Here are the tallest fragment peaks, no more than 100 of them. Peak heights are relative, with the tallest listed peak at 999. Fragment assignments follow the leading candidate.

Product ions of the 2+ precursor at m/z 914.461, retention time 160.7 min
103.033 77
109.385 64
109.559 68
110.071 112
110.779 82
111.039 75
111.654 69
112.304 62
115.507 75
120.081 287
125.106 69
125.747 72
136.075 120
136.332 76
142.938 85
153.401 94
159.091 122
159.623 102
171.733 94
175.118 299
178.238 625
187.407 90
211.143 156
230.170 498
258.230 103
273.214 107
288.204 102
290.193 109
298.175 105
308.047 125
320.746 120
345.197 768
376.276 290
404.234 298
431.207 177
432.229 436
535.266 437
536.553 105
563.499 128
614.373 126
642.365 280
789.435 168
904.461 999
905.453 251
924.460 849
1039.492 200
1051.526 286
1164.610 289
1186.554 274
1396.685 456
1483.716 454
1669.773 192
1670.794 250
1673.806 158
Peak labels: 175.118 (y1+ +R); 288.204 (y2+ +L); 535.266 (y4+ +SC[Carbamidomethyl]); 924.460 (y7+ +FIE); 1039.492 (y8+ +D); 1186.554 (y9+ +F); 1396.685 (y11+ +PL); 1483.716 (y12+ +S); 345.197 (b1+ +[TMT6plex]-D); 432.229 (b2+ +S); 642.365 (b4+ +PL); 789.435 (b5+ +F); 904.461 (b6+ +D); 1051.526 (b7+ +F); 1164.610 (b8+ +I); 431.207 (y3-NH3+); 404.234 (a2+); 614.373 (a4+); 905.453 (parent-H2O++); 211.143 (int PL); 298.175 (int SPL); 120.081 (immonium F); 230.170 (cleaved tag)
Proposed sequence: [TMT6plex]-DSPLFDFIESC[Carbamidomethyl]LR, probability 99%
PTMs: a TMT 6/10/11-plex tag on the N-terminus and carbamidomethylation on C11; Calculated monoisotopic mass: 1826.9076 Da; Bonds covered: 10 of 12; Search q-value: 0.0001; Protein: Coatomer subunit gamma (COPG1, A0ABI7WWC1); Location: 248-260; Protein's organism: Felis catus; Measured neutral mass: 1826.907 Da

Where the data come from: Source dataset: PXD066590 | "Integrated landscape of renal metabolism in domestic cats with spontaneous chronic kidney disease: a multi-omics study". Sample origin: Felis catus. Conditions of this sample: material: kidney medulla. Digestion enzyme: trypsin. The mass spectrometer was Orbitrap Fusion Lumos.